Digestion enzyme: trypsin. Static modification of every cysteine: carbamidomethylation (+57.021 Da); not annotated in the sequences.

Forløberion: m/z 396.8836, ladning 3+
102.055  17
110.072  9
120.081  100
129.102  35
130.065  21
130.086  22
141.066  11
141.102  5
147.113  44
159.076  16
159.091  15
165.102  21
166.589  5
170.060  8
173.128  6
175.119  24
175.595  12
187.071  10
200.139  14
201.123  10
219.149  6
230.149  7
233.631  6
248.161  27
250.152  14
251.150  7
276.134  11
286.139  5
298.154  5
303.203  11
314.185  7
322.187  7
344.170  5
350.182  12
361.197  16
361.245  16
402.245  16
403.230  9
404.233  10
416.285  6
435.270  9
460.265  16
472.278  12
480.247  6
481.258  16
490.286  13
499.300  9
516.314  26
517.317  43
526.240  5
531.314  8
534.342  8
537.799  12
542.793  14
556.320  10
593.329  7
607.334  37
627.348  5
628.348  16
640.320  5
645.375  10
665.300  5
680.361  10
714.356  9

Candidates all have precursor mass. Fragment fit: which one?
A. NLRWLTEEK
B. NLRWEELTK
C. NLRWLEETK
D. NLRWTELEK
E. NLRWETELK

Choice B (NLRWEELTK).

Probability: 99%
Peak identities: immonium E at 102.055 | y1-H2O at 129.102 | y1-NH3 at 130.086 | y1 at 147.113 | immonium W at 159.091 | a2 at 200.139 | y2-H2O at 230.149 | y2 at 248.161 | b5++ at 350.182 | y3 at 361.245 | y4-H2O at 472.278 | y7++ at 481.258 | y4 at 490.286 | y8++ at 537.799